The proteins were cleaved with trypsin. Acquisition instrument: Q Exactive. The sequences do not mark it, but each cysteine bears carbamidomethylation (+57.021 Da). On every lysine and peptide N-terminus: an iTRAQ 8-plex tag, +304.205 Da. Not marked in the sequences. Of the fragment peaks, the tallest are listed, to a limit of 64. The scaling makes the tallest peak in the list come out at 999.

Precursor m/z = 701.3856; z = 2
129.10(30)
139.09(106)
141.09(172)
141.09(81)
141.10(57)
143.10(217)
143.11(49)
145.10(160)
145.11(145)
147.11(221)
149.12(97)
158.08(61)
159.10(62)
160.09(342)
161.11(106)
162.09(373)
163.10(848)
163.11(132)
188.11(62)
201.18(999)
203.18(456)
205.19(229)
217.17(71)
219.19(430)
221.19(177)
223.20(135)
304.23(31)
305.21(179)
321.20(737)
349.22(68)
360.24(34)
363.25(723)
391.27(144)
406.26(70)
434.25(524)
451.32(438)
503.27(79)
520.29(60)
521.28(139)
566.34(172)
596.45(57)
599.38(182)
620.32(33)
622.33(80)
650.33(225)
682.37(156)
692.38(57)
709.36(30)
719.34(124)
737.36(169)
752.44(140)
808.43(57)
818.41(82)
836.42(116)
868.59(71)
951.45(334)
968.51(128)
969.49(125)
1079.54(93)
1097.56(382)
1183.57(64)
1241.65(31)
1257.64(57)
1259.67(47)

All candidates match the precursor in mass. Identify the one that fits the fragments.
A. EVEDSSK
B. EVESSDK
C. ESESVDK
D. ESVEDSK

Answer: C

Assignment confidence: 0.99
Matched peaks:
b_1 434.25
y_1 451.32
b_6 951.45
b_3 650.33
cleaved tag 305.21
y_2 566.34
b_4 737.36
y_4 752.44
b_2 521.28
y_6 968.51
b_4-H2O 719.34
b_5 836.42
b_5-H2O 818.41
a_3 622.33
b_2-H2O 503.27
a_1 406.26
a_5 808.43
precursor-H2O²⁺ 692.38
a_4 709.36